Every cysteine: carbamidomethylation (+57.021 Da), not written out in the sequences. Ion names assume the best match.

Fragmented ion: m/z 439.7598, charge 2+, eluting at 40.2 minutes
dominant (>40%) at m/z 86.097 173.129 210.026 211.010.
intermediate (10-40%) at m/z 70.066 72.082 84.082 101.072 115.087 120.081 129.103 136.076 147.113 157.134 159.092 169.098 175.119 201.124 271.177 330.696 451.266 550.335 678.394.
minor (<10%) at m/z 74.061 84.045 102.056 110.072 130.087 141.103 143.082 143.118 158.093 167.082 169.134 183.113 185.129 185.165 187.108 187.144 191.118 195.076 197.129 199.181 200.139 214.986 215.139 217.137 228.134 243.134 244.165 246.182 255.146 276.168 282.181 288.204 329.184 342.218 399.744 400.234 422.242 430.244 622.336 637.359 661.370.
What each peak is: 175.119 [y1]; 288.204 [y2]; 451.266 [y3]; 550.335 [y4]; 678.394 [y5]; 201.124 [b2]; 329.184 [b3]; 158.093 [y1-NH3]; 271.177 [y2-NH3]; 661.370 [y5-NH3]; 183.113 [b2-H2O]; 74.061 [a1]; 173.129 [a2]; 200.139 [internal VQ-CO]; 228.134 [internal VQ]; 72.082 [imm V]; 84.045 [imm Q-NH3]; 86.097 [imm L/I]; 101.072 [imm Q]; 136.076 [imm Y]
Match: TVQVYLR (prob. 0.99)
PTMs: none | Calculated monoisotopic mass: 877.5022 Da | Mass error: +3.3 ppm

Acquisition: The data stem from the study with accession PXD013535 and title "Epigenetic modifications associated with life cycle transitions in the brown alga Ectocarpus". Organism: Ectocarpus siliculosus. The study surveys histone post-translational modifications in the brown alga Ectocarpus by mass spectrometry of gel-purified histones. It combines this census with ChIP-seq and RNA-seq of sporophyte and gametophyte generations to relate histone marks to generation-biased gene expression. The deposited runs are identification runs. The sample: strain: Ec32; material: histones from isolated nuclei; extract: acid-extracted histones, SDS-PAGE gel band, protease digest. Proteins were digested with trypsin. Spectra from Q Exactive HF-X, fragmentation method HCD.